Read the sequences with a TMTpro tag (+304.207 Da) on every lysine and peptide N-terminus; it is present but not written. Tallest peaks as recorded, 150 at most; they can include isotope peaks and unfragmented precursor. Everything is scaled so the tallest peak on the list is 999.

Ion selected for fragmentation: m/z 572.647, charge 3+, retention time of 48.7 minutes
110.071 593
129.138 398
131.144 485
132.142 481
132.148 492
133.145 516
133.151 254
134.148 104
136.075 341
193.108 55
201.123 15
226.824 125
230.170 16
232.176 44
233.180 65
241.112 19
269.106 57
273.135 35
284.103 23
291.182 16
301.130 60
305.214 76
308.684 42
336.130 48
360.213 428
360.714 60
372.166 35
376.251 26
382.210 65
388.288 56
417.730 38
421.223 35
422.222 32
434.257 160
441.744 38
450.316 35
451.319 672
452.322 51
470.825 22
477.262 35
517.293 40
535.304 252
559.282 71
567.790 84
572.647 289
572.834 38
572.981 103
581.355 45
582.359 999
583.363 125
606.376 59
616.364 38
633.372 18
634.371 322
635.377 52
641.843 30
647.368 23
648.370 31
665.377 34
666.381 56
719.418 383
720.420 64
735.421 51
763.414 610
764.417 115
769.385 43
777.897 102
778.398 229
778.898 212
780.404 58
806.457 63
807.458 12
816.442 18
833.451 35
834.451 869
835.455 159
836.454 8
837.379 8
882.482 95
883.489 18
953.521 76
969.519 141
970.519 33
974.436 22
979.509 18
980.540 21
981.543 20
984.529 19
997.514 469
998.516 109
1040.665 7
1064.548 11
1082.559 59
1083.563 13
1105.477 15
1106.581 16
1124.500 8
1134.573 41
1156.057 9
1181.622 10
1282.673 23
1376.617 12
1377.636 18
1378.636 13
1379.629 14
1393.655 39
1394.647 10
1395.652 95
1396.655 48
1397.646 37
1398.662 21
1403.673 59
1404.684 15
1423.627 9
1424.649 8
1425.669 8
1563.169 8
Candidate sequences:
* ETVEAYHMK - 99%
Intensity explained: 83%; Bond coverage: 8 of 8; Order not fixed by the main ion series: none
Identified fragments: 110.07 immonium H, 129.14 tag reporter, 131.14 tag reporter, 132.14 tag reporter, 132.15 tag reporter, 133.15 tag reporter, 133.15 tag reporter, 134.15 tag reporter, 136.08 immonium Y, 201.12 internal TV, 241.11 internal HM-CO, 269.11 internal HM, 273.14 internal YH-CO, 301.13 internal YH, 305.21 tag ion, 360.21 y3 2+, 360.71 y3 2+ 13C, 372.17 internal AYH, 434.26 b1, 441.74 y4 2+, 451.32 y1, 452.32 y1 13C, 477.26 y5 2+, 517.29 b2-H2O, 535.30 b2, 567.79 b7 2+, 572.65 parent 3+, 572.98 parent 3+ 13C, 582.36 y2, 583.36 y2 13C, 606.38 a3, 616.36 b3-H2O, 634.37 b3, 635.38 b3 13C, 641.84 y8 2+, 719.42 y3, 720.42 y3 13C, 735.42 a4, 763.41 b4, 764.42 b4 13C, 806.46 a5, 807.46 a5 13C, 816.44 b5-H2O, 834.45 b5, 835.46 b5 13C, 836.45 b5 13C2, 882.48 y4, 883.49 y4 13C, 953.52 y5, 969.52 a6, 970.52 a6 13C, 979.51 b6-H2O, 997.51 b6, 998.52 b6 13C, 1064.55 y6-H2O, 1082.56 y6, 1083.56 y6 13C, 1106.58 a7, 1134.57 b7, 1181.62 y7, 1282.67 y8

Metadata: The proteins underwent trypsin digestion. Analysis was carried out on Orbitrap Fusion Lumos.